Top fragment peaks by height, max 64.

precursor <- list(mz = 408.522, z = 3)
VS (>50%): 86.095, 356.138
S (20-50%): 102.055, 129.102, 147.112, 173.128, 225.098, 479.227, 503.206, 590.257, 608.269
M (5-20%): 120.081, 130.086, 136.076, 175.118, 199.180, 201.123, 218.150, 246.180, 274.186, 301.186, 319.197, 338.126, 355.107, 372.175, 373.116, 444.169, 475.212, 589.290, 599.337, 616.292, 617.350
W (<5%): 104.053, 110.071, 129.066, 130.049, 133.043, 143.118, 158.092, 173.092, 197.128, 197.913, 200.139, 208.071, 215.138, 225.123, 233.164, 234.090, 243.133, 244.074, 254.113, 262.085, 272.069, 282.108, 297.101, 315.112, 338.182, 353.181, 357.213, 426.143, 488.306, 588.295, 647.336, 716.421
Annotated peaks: 147.11 = y1; 218.15 = y2; 319.20 = y3; 479.23 = y4; 608.27 = y5; 225.10 = b2; 356.14 = b3; 503.21 = b4; 616.29 = b5; 129.10 = y1-H2O; 130.09 = y1-NH3; 200.14 = y2-H2O; 201.12 = y2-NH3; 301.19 = y3-H2O; 590.26 = y5-H2O; 338.13 = b3-H2O; 475.21 = a4; 588.30 = a5; 173.09 = int TA; 215.14 = int IE-CO; 225.12 = int IE-H2O; 234.09 = int C[Carbamidomethyl]T-CO; 243.13 = int IE; 244.07 = int C[Carbamidomethyl]T-H2O; 262.09 = int C[Carbamidomethyl]T; 86.10 = Imm-L/I; 102.06 = Imm-E; 104.05 = Imm-M; 110.07 = Imm-H; 120.08 = Imm-F; 133.04 = Imm-C(cam)
Call: SHMFIEC[Carbamidomethyl]TAK (99%)
Modifications: carbamidomethylation on C7
Elemental formula: C52H82N14O16S2
Share of listed intensity explained: 74%
Backbone bonds with an ion: 8 of 9
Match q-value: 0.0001
From protein: Putative collagen alpha-1(V) chain (G4V8A8)
Residues: 1709-1718
Measured neutral mass: 1222.544 Da
Residues whose order the peaks leave open: S1-H2

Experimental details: Source organism: Schistosoma mansoni. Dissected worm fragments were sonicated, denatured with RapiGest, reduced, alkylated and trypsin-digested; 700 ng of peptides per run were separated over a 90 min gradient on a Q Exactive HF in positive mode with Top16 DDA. Recorded for this sample: material: esophageal fragment of adult worm; time: adult, 45 days after mouse infection. The protease here was trypsin. Instrument for these spectra: Q Exactive HF.